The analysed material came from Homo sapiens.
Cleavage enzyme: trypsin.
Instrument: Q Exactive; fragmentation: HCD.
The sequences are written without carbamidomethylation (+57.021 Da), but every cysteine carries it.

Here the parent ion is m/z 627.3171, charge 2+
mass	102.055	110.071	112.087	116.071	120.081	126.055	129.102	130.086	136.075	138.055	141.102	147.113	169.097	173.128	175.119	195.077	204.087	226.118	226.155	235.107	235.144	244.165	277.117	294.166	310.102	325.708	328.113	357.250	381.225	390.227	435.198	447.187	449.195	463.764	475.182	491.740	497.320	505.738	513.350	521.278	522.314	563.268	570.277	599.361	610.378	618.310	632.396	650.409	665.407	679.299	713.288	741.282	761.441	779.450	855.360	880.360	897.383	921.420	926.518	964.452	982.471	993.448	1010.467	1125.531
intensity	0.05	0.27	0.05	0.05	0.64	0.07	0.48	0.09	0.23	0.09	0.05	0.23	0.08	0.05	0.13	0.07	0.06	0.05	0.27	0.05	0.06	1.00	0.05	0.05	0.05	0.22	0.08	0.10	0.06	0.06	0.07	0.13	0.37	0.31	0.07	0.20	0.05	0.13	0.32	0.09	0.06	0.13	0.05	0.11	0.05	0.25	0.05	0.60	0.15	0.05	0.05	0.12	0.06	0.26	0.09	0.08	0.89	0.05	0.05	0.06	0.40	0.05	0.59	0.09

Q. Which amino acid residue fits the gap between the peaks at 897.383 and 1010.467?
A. The distance between the peaks is 113.084, which fits the residue mass of leucine or isoleucine (L/I), 113.084.

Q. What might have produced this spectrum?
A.
  (pyro)-QTDFEHRIPK, probability 0.99

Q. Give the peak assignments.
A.
- y2, 244.165
- b7, 897.383
- immonium F, 120.081
- y5, 650.409
- b8, 1010.467
- y1-H2O, 129.102
- a8, 982.471
- b7²⁺, 449.195
- y4, 513.350
- y7²⁺, 463.764
- y2-H2O, 226.155
- immonium H, 110.071
- y6, 779.450
- parent-H2O²⁺, 618.310
- y1, 147.113
- y5²⁺, 325.708
- b8²⁺, 505.738
- a4, 447.187
- b6, 741.282
- y3, 357.250
- y1-NH3, 130.086
- y8²⁺, 521.278
- b7-NH3, 880.360
- b3, 328.113
- b2-H2O, 195.077
- b4, 475.182
- y6²⁺, 390.227
- y6-H2O²⁺, 381.225
- y6-H2O, 761.441
- b8-NH3, 993.448
- immonium E, 102.055
- a6, 713.288
- int FE, 277.117
- y7, 926.518
- immonium R-NH3, 112.087
- b3-H2O, 310.102
- int FEHR, 570.277
- int HR, 294.166

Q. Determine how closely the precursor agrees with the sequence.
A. From the calculated m/z, 627.3173, an error of -0.3 ppm follows.

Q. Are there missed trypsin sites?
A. 1; cleavage was missed after R7.